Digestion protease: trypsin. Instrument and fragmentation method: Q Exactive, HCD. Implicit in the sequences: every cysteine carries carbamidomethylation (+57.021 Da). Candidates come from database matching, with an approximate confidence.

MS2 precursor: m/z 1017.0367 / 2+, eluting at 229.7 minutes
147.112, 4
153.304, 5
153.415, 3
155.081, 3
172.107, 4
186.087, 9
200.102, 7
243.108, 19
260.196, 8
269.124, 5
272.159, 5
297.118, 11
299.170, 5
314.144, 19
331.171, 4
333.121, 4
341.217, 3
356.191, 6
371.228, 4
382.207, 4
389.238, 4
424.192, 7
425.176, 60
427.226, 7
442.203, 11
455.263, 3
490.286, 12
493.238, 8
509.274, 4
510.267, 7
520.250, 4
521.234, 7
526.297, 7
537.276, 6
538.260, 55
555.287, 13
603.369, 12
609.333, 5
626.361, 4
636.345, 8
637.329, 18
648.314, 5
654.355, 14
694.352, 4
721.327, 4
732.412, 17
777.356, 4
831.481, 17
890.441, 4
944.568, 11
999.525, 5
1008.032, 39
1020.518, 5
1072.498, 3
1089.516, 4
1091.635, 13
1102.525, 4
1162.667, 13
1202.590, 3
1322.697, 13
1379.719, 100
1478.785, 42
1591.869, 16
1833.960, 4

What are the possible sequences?
QAGGQLVGCAFIVELTELK
P(correct): 99%
Other candidates: n/a

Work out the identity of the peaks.
147.112	y1
172.107	a2
186.087	int. GQ
200.102	b2
243.108	int. GGQ
260.196	y2
297.118	b4-NH3
299.170	int. GQL
314.144	b4
341.217	int. QLV
356.191	int. GGQL
371.228	y3-H2O
389.238	y3
424.192	b5-H2O
425.176	b5-NH3
442.203	b5
490.286	y4
537.276	b6-H2O
538.260	b6-NH3
555.287	b6
603.369	y5
626.361	a7
636.345	b7-H2O
637.329	b7-NH3
654.355	b7
694.352	b8-NH3
732.412	y6
831.481	y7
944.568	y8
1008.032	precursor-H2O++
1089.516	b11
1091.635	y9
1162.667	y10
1202.590	b12
1322.697	y11
1379.719	y12
1478.785	y13
1591.869	y14
1833.960	y17

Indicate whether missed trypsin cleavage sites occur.
None were missed.

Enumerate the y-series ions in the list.
y1, y2, y3, y4, y5, y6, y7, y8, y9, y10, y11, y12, y13, y14 and y17.